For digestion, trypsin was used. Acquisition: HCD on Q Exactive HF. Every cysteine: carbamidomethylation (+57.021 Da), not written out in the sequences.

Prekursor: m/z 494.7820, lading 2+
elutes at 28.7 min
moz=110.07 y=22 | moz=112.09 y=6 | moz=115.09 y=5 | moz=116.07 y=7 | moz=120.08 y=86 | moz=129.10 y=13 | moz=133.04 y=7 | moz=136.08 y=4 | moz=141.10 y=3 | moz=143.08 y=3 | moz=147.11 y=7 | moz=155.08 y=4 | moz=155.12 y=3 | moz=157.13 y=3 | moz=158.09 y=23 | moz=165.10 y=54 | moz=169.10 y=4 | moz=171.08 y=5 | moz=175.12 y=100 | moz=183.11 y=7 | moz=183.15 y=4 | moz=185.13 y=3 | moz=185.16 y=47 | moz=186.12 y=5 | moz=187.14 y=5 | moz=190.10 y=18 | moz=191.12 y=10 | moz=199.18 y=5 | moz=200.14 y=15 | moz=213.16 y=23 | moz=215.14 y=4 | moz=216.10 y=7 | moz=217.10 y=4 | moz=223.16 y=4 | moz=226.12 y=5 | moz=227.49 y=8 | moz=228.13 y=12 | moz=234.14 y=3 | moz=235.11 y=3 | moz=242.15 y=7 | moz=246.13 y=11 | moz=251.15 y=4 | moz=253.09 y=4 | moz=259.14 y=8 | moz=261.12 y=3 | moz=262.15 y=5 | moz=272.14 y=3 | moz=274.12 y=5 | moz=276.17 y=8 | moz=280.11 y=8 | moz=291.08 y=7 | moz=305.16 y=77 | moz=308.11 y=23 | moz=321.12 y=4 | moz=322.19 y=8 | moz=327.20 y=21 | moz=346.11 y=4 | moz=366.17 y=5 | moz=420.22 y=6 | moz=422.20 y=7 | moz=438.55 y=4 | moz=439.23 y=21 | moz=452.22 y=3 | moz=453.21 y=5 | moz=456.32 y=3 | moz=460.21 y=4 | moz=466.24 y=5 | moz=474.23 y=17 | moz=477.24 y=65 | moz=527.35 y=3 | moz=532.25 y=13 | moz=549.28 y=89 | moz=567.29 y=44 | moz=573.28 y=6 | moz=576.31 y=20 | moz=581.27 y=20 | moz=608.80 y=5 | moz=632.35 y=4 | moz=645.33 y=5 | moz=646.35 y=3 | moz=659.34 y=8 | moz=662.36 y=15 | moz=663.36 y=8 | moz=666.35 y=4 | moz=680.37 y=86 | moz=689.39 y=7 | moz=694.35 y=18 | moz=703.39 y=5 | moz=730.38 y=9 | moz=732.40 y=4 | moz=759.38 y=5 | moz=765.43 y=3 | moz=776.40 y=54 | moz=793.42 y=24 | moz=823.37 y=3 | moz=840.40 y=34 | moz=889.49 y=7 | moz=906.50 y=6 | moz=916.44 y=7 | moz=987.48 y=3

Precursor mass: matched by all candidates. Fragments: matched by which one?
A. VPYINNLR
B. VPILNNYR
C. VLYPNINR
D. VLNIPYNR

Best fit: D
Matches (b and y ions) = 2 for A, 3 for B, 4 for C and 8 for D.

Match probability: 0.99
Fragment ions: 112.09 = R-NH3 immonium; 136.08 = Y immonium; 158.09 = y1-NH3; 175.12 = y1; 185.16 = a2; 213.16 = b2; 272.14 = y2-NH3; 327.20 = b3; 452.22 = y3; 532.25 = y4-NH3; 549.28 = y4; 645.33 = y5-NH3; 662.36 = y5; 759.38 = y6-NH3; 776.40 = y6; 889.49 = y7
Another precursor seems to contribute: SQIHDIVLVGGSTR [z=3] - 216.10 = b2; 276.17 = y2; 420.22 = y4; 466.24 = b4; 477.24 = y5; 576.31 = y6; 581.27 = b5; 689.39 = y7; 694.35 = b6; 793.42 = b7; 906.50 = b8